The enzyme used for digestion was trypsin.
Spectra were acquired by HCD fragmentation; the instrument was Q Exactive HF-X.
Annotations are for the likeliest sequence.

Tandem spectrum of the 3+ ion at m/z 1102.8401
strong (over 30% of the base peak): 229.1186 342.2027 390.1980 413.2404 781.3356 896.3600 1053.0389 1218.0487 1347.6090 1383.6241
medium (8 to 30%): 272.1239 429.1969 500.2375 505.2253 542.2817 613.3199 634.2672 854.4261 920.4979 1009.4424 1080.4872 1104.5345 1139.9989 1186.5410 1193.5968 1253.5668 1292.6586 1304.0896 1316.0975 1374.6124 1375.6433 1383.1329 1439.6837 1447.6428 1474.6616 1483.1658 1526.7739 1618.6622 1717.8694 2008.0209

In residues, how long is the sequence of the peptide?
A total of 31 residues.

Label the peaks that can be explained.
390.1980 y_4+; 505.2253 y_5+ +D; 634.2672 y_6+ +E; 781.3356 y_7+ +F; 896.3600 y_8+ +D; 1009.4424 y_9+ +L; 1080.4872 y_10+ +A; 1374.6124 y_12+ +FM(ox); 1618.6622 y_14+ +DE; 1139.9989 y_20++; 1218.0487 y_22++ +GV; 1253.5668 y_23++ +A; 1304.0896 y_24++ +T; 1347.6090 y_25++ +S; 1383.1329 y_26++ +A; 1447.6428 y_27++ +E; 1483.1658 y_28++ +A; 229.1186 b_2+ +DL; 342.2027 b_3+ +I; 413.2404 b_4+ +A; 542.2817 b_5+ +E; 613.3199 b_6+ +A; 1474.6616 y_28-NH3++; 854.4261 b_9-H2O+; 272.1239 internal-AEA; 1383.6241 y_26++ iso1

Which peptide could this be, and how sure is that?
  DLIAEASTAGVMTAQTKDEFM(ox)ALDFEDGEGK (high)

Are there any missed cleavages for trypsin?
1 left uncut: after K17.

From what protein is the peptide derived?
alkaline phosphatase (Esi_0002_0097, D7FQ12), residues 241 to 271.

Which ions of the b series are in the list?
b2, b3, b4, b5 and b6.